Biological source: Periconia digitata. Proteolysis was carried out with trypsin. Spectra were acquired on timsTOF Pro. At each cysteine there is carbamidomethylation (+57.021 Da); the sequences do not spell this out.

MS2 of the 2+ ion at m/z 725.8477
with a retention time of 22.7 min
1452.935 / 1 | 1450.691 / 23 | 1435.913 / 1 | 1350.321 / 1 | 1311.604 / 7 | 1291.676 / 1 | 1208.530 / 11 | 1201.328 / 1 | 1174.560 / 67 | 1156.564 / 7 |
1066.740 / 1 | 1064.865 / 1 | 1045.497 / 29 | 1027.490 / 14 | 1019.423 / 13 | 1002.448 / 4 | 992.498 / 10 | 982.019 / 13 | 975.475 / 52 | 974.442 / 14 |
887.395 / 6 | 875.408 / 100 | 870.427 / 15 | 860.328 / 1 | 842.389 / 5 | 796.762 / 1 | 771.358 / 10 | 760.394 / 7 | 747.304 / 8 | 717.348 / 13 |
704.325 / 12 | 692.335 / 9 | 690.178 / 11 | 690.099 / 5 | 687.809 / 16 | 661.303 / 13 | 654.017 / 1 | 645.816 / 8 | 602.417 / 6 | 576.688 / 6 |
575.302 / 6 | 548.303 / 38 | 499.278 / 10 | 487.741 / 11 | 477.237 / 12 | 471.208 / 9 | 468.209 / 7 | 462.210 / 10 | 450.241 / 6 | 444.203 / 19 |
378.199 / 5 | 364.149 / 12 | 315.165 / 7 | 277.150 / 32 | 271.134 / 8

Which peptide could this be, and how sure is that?
IYEAVDANLEEGK
Estimated confidence: 99%
Competing matches: none

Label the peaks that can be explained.
mz,ion
875.408,y8
1174.560,y11
277.150,b2
1045.497,y10
444.203,y4-H2O
1027.490,y10-H2O
717.348,precursor-NH3++
364.149,YEA internal
477.237,b4
487.741,y9++
1156.564,y11-H2O
315.165,y3-H2O
760.394,y7
575.302,y5
378.199,a3